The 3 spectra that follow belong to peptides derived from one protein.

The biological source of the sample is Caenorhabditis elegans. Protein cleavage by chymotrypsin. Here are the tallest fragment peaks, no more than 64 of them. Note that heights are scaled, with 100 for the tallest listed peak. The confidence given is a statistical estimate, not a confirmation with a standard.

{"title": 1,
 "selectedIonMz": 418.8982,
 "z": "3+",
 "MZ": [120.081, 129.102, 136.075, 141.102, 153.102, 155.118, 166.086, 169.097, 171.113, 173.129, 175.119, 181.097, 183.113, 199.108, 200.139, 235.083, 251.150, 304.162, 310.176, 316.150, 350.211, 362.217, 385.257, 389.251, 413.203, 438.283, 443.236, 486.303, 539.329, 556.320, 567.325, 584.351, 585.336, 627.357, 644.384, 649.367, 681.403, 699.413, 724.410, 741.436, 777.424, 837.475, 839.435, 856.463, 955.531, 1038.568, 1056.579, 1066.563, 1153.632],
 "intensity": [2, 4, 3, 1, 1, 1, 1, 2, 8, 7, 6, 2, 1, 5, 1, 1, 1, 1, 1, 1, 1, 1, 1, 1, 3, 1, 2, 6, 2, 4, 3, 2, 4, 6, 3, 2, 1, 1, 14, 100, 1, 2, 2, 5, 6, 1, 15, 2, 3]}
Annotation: y1 = 175.12, y2 = 304.16, y5 = 644.38, y6 = 741.44, y7 = 856.46, y8 = 955.53, y9 = 1056.58, y10 = 1153.63, b2 = 199.11, y3-NH3 = 443.24, y4-NH3 = 556.32, y5-NH3 = 627.36, y6-NH3 = 724.41, y6-H2O^2+ = 362.22, y7-NH3 = 839.44, y9-H2O = 1038.57, b2-H2O = 181.10, a2 = 171.11, internal PA-CO = 141.10, internal PA = 169.10, internal TVD = 316.15, internal PTVD = 413.20, internal PALR = 438.28, internal PALRE = 567.33
Match: TPTVDPALRER (99%)

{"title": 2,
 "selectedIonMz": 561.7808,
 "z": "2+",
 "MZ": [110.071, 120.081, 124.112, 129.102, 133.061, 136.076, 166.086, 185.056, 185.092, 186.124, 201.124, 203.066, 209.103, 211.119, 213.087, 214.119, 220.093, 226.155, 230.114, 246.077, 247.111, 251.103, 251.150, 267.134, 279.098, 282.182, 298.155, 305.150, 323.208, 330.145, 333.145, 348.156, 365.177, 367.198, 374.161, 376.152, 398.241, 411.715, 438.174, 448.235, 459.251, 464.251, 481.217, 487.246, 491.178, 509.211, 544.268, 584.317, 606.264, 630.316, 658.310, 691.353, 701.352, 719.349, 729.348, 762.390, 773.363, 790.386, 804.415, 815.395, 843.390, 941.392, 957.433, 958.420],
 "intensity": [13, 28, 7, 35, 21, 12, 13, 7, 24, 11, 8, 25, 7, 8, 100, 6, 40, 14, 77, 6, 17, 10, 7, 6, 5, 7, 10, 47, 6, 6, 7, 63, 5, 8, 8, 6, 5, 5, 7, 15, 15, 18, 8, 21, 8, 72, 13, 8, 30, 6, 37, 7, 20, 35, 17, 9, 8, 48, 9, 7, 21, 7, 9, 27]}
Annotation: y1 = 133.06, y2 = 220.09, b2 = 209.10, b4 = 438.17, b5 = 509.21, b6 = 606.26, b7 = 719.35, b8 = 790.39, y2-NH3 = 203.07, b8-NH3 = 773.36, b10-NH3^2+ = 487.25, a5 = 481.22, a7 = 691.35, a8 = 762.39, internal API = 282.18, imm(H) = 110.07
Match: HADNAPIAISN (99%)

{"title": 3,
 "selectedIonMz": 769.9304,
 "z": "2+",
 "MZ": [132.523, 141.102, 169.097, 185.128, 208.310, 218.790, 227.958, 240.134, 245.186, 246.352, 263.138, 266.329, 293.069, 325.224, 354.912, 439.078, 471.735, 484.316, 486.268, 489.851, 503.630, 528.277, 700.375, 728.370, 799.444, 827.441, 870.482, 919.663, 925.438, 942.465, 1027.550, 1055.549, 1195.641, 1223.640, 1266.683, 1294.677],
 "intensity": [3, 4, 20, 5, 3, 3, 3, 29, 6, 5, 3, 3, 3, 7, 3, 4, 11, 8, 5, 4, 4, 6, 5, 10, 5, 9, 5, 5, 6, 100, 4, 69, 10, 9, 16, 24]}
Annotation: y2 = 245.19, y5 = 484.32, b4 = 486.27, b6 = 728.37, b7 = 827.44, b8 = 942.47, b8^2+ = 471.74, b9 = 1055.55, b9^2+ = 528.28, b11 = 1223.64, b12 = 1294.68, b8-NH3 = 925.44, a6 = 700.38, a7 = 799.44, a9 = 1027.55, a11 = 1195.64, a12 = 1266.68, internal PA-CO = 141.10, internal PA = 169.10, internal AL = 185.13, internal PAA = 240.13
Match: RSIEQNVDLPAALL (99%)

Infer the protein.
DNA replication licensing factor MCM7 (mcm-7, O16297).

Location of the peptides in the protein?
RSIEQNVDLPAALL (508-521), TPTVDPALRER (580-590), HADNAPIAISN (680-690).

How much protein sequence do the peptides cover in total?
Sequence coverage: 36/730 residues, 5%.